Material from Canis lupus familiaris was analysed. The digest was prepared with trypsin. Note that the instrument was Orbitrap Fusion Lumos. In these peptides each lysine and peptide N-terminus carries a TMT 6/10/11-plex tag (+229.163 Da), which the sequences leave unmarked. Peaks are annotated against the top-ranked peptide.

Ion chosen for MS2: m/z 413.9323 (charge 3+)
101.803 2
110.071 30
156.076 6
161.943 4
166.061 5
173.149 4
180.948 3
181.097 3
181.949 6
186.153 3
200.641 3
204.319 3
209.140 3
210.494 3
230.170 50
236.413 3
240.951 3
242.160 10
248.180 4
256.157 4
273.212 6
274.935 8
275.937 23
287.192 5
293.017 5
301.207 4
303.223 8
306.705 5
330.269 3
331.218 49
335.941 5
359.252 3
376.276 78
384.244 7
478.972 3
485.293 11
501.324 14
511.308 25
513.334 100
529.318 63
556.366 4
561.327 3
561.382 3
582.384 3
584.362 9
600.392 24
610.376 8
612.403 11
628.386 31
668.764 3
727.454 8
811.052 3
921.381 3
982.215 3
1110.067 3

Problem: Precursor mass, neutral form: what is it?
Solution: From (m/z − 1.00728) × 3 we get 1238.775 Da.

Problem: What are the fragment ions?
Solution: [(376.276, "y1"), (513.334, "y2"), (612.403, "y3"), (306.705, "y3++"), (331.218, "b1"), (529.318, "b3"), (628.386, "b4"), (727.454, "b5"), (359.252, "y1-NH3"), (511.308, "b3-H2O"), (610.376, "b4-H2O"), (303.223, "a1"), (501.324, "a3"), (600.392, "a4"), (110.071, "immonium H"), (230.170, "cleaved tag")]

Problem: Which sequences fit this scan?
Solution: {"TPTVVHK": "probable"}

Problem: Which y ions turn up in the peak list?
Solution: y1, y2 and y3.

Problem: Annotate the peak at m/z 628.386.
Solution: What appears at m/z 628.386 is b4, namely the first 4 residues (TPTV), charge 1+.